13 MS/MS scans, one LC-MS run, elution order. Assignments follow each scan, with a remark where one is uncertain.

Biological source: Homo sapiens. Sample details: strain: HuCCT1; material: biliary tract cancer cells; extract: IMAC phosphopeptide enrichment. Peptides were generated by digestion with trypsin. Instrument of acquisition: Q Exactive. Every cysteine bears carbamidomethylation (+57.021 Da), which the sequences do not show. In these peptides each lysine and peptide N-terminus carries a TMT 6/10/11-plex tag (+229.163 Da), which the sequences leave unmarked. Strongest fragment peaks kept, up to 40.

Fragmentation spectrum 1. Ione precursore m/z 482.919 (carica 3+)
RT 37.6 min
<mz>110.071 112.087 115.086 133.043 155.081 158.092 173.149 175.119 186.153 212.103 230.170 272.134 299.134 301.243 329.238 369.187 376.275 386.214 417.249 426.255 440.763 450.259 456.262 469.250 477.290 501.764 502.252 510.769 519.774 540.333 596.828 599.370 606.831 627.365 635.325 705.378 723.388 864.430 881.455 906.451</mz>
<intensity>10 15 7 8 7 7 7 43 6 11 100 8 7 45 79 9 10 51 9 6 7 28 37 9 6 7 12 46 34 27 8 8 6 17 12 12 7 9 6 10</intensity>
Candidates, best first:
- VPGGSPRT[+79.9663]PNR: 98%
Modified residues: phosphorylation on T8
Theoretical neutral mass: 1445.7343 Da
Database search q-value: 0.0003
Peaks accounted for:
112.09 R-NH3 immonium
155.08 int PG
158.09 y1-NH3
175.12 y1
212.10 int PN
230.17 intact tag
272.13 y2-NH3
299.13 int PGGS
301.24 a1
329.24 b1
369.19 y3-NH3
386.21 y3
440.76 b7²⁺
450.26 precursor-H3PO4³⁺
469.25 y4-H3PO4
510.77 y10-H3PO4²⁺
540.33 b4
599.37 a5
627.37 b5

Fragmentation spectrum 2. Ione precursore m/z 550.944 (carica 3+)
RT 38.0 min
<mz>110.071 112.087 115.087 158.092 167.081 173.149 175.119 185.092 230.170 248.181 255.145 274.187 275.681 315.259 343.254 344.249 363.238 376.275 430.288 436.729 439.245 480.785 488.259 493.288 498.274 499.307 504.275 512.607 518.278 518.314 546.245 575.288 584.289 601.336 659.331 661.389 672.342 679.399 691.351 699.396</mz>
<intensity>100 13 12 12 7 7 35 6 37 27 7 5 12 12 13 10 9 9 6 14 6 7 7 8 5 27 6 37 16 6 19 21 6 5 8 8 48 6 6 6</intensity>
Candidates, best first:
- RPS[+79.9663]EGRLPNCR: 99%
Modified residues: phosphorylation on S3
Theoretical neutral mass: 1649.8024 Da
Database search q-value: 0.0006
Peaks accounted for:
112.09 R-NH3 immonium
158.09 y1-NH3
175.12 y1
230.17 intact tag
436.73 y7²⁺
518.28 precursor-H3PO4³⁺
546.25 y4
584.29 y10-H3PO4²⁺
659.33 y5

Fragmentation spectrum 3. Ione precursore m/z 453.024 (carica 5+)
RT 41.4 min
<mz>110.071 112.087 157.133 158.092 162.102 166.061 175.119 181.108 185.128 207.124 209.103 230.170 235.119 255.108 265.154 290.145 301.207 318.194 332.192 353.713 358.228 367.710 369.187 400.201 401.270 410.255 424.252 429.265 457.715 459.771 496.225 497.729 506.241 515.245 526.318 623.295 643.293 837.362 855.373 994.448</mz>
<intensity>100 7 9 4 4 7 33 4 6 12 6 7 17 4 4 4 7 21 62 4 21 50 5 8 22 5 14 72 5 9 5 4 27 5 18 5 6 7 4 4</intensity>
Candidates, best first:
- AGAPHALAPHPDRFS[+79.9663]HDR: 99%
Modified residues: phosphorylation on S15
Theoretical neutral mass: 2260.0854 Da
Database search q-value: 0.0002
Peaks accounted for:
110.07 H immonium
112.09 R-NH3 immonium
157.13 int AL-CO
158.09 y1-NH3
175.12 y1
181.11 int HA-CO
185.13 int AL
207.12 int PH-CO
209.10 int HA
230.17 intact tag
235.12 int PH
290.15 y2
301.21 b1
332.19 b5²⁺
358.23 b2
367.71 b6²⁺
369.19 int PDR
400.20 y6-H3PO4²⁺
401.27 a3
424.25 b7²⁺
429.27 b3
457.72 y7-H3PO4²⁺
459.77 b8²⁺
496.23 y4-H3PO4
506.24 y8-H3PO4²⁺
526.32 b4
623.30 y10-H3PO4²⁺
643.29 y5-H3PO4

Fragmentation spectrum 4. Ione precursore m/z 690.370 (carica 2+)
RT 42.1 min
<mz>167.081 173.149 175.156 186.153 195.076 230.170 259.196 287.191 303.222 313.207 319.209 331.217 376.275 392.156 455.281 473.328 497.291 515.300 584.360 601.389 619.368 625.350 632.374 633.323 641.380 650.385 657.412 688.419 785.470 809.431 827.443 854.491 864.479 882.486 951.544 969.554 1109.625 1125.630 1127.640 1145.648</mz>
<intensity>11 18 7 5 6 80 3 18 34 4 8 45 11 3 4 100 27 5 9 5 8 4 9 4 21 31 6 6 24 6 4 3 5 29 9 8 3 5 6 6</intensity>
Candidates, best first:
- TPS[+79.9663]PSQPK: 95%
Modified residues: phosphorylation on S3
Theoretical neutral mass: 1378.7263 Da
Peaks accounted for:
230.17 intact tag
303.22 a1
331.22 b1
376.28 y1
473.33 y2
497.29 b3-H3PO4
584.36 y3-NH3
601.39 y3
641.38 precursor-H3PO4²⁺
688.42 y4
785.47 y5
809.43 b6-H3PO4
854.49 y6-H3PO4
951.54 y7-H3PO4

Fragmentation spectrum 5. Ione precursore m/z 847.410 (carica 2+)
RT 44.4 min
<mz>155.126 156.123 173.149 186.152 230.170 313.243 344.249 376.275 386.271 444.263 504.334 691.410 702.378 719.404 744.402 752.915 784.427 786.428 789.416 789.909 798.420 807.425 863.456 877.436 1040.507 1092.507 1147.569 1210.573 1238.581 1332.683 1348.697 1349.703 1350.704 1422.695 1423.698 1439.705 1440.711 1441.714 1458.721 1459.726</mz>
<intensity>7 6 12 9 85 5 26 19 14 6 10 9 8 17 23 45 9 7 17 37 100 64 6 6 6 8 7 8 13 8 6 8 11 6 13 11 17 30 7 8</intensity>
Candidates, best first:
- RGFEGSCS[+79.9663]QK: 98%
Modified residues: phosphorylation on S8
Theoretical neutral mass: 1692.8061 Da
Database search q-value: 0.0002
Peaks accounted for:
230.17 intact tag
376.28 y1
386.27 b1
504.33 y2
691.41 a4
702.38 b4-NH3
719.40 b4
798.42 precursor-H3PO4²⁺
863.46 b6
877.44 y6-H3PO4
1092.51 b8-H3PO4
1210.57 y9-H3PO4

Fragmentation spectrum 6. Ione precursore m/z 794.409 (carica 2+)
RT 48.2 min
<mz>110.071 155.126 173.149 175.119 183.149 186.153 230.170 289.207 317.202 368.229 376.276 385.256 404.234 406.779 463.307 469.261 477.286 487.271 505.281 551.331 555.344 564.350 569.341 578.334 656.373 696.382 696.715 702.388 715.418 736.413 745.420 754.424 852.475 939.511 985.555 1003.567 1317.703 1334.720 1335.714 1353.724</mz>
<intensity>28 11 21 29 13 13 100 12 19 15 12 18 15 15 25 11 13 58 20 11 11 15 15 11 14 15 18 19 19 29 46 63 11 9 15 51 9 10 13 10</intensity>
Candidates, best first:
- SSTPLHSPS[+79.9663]PIR: 60%
- SSTPLHS[+79.9663]PSPIR: 40%
Peaks accounted for (first sequence):
110.07 H immonium
175.12 y1
230.17 intact tag
289.21 a1
317.20 b1
368.23 y3-NH3
385.26 y3
404.23 b2
477.29 a3
487.27 b3-H2O
505.28 b3
551.33 y5-H3PO4
715.42 b5
745.42 precursor-H3PO4²⁺
852.48 b6
939.51 b7
985.56 y9-H3PO4

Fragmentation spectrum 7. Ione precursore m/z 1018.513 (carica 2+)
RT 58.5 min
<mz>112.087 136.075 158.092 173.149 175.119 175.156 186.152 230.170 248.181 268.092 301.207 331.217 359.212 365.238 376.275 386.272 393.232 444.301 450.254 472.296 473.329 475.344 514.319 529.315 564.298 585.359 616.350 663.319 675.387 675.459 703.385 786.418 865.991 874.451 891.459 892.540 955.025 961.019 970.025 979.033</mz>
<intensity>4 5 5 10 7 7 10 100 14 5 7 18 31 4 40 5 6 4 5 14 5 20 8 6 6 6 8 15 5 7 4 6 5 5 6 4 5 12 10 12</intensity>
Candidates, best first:
- EIGSSTSS[+79.9663]SSETVVK: 35%
- EIGSSTSSS[+79.9663]SETVVK: 30%
- EIGSSTSSSS[+79.9663]ETVVK: 25%
Peaks accounted for (first sequence):
230.17 intact tag
331.22 a1
359.21 b1
376.28 y1
444.30 a2
472.30 b2
475.34 y2
529.32 b3
616.35 b4
675.39 a5
675.46 y4
703.39 b5
786.42 b6-H2O
891.46 b7

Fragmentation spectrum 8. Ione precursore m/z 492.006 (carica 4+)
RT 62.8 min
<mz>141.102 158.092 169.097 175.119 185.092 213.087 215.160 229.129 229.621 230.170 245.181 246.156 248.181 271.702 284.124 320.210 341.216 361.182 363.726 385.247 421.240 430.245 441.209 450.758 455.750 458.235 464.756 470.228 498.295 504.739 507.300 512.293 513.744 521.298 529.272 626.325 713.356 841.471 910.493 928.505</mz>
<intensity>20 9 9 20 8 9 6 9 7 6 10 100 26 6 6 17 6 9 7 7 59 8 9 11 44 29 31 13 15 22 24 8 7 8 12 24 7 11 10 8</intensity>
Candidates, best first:
- RALS[+79.9663]SDSILSPAPDAR: 90%
- RALSS[+79.9663]DSILSPAPDAR: 5%
Modified residues: phosphorylation on S4
Theoretical neutral mass: 1963.9931 Da
Peaks accounted for (first sequence):
141.10 int PA-CO
158.09 y1-NH3
169.10 int PA
175.12 y1
185.09 int SP
213.09 int PD
229.13 y2-NH3
229.62 y4²⁺
230.17 intact tag
246.16 y2
284.12 int APD
320.21 b4-H3PO4²⁺
361.18 y3
363.73 b5-H3PO4²⁺
421.24 b6-H3PO4²⁺
441.21 y4-NH3
458.24 y4
464.76 b7-H3PO4²⁺
470.23 b6²⁺
504.74 b7-H2O²⁺
513.74 b7²⁺
521.30 b8-H3PO4²⁺
529.27 y5
626.33 y6
713.36 y7
841.47 b6-H3PO4
928.51 b7-H3PO4

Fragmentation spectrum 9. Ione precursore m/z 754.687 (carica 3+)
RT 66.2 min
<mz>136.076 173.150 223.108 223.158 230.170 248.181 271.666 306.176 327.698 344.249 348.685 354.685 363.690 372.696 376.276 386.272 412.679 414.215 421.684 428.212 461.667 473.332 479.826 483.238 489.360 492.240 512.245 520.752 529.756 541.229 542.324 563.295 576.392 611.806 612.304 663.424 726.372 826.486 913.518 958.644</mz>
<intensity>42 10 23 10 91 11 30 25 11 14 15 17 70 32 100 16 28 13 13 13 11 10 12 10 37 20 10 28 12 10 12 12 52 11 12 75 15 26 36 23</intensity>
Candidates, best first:
- RSS[+79.9663]S[+79.9663]DEQGLSYSSLK: 50%
- RS[+79.9663]SS[+79.9663]DEQGLSYSSLK: 25%
- RSS[+79.9663]SDEQGLS[+79.9663]YSSLK: 10%
- RS[+79.9663]SSDEQGLS[+79.9663]YSSLK: 5%
Peaks accounted for (first sequence):
136.08 Y immonium
230.17 intact tag
271.67 b3-H3PO4²⁺
376.28 y1
386.27 b1
412.68 b5-H3PO4²⁺
428.21 int EQGL
461.67 b5²⁺
489.36 y2
541.23 b7-H3PO4²⁺
576.39 y3
612.30 a3
663.42 y4
826.49 y5
913.52 y6

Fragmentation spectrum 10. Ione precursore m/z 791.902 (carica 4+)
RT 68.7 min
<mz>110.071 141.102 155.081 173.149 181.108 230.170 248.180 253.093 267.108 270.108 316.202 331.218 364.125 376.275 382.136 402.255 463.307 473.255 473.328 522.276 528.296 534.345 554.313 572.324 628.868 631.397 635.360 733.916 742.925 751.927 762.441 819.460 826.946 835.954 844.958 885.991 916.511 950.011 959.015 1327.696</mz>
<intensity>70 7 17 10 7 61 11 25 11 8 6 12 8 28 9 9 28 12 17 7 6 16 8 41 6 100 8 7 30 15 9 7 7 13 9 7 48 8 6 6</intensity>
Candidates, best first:
- TATS[+79.9663]PKETVEEGVEHDPGMPASK: 65%
- TAT[+79.9663]SPKETVEEGVEHDPGMPASK: 30%
- TATSPKET[+79.9663]VEEGVEHDPGMPASK: 5%
Peaks accounted for (first sequence):
110.07 H immonium
155.08 int PG
230.17 intact tag
253.09 int HD
267.11 int EH
270.11 int DPG
316.20 y4²⁺
331.22 b1
364.13 int EHD-H2O
376.28 y1
382.14 int EHD
402.26 b2
463.31 y2
534.35 y3
572.32 b4-H3PO4
628.87 b8-H3PO4²⁺
631.40 y4
742.93 b10-H3PO4²⁺
762.44 y5
819.46 y6
835.95 b12-H3PO4²⁺
916.51 y7
950.01 b14-H3PO4²⁺

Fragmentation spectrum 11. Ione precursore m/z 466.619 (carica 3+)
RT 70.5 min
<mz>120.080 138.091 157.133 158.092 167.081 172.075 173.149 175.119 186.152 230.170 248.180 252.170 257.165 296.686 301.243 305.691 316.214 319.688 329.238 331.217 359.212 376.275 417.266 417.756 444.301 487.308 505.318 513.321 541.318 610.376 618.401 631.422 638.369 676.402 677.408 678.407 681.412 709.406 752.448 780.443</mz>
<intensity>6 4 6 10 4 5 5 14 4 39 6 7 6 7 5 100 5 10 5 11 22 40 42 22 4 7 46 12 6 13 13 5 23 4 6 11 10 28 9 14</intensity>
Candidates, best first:
- VPDPSPVTK: 98%
Modified residues: only the fixed ones
Theoretical neutral mass: 1396.8332 Da
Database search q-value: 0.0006
Peaks accounted for:
230.17 intact tag
301.24 a1
329.24 b1
376.28 y1
513.32 a3
541.32 b3
610.38 a4
638.37 b4

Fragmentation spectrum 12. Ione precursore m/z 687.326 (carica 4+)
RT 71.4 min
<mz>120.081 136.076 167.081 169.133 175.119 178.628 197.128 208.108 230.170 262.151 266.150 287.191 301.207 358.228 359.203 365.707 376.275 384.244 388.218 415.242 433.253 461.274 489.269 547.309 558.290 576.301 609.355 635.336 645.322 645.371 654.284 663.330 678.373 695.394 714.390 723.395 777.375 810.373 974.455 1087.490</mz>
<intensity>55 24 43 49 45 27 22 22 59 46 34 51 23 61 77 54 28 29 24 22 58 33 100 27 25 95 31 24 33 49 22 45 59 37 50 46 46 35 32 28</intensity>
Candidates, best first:
- AGMSSNQSISS[+79.9663]PVLDAVPRT[+79.9663]PSR: 55%
- AGMSSNQS[+79.9663]ISSPVLDAVPRT[+79.9663]PSR: 30%
- AGMSSNQSIS[+79.9663]SPVLDAVPRT[+79.9663]PSR: 15%
Peaks accounted for (first sequence):
169.13 int PV-CO
175.12 y1
197.13 int PV
230.17 intact tag
262.15 y2
301.21 b1
358.23 b2
359.20 y3
433.25 y8-H3PO4²⁺
461.27 a3
489.27 b3
547.31 y10-H3PO4²⁺
558.29 b4-H2O
576.30 b4
635.34 a5
645.32 b5-H2O
645.37 y12-H3PO4²⁺
663.33 b5
695.39 y6-H3PO4
777.38 b6
974.46 b8-H2O

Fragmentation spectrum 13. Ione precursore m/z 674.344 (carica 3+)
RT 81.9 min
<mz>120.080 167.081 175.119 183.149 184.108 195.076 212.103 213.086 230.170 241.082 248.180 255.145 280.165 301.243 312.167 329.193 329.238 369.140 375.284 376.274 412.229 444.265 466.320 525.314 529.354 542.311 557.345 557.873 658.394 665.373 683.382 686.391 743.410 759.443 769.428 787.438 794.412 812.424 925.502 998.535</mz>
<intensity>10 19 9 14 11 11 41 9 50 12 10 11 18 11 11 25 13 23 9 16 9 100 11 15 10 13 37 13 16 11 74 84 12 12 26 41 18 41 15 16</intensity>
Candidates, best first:
- VDIETPNLEGTLT[+79.9663]GPR: 95%
Modified residues: phosphorylation on T13
Theoretical neutral mass: 2020.0081 Da
Peaks accounted for:
175.12 y1
184.11 int PN-CO
212.10 int PN
230.17 intact tag
255.15 y2-NH3
301.24 a1
312.17 y3-NH3
329.19 y3
329.24 b1
412.23 y4-H3PO4
444.27 b2
525.31 y5-H3PO4
529.35 a3
557.35 b3
658.39 a4
683.38 y7-H3PO4
686.39 b4
759.44 a5
769.43 b5-H2O
787.44 b5
812.42 y8-H3PO4
925.50 y9-H3PO4
998.54 b7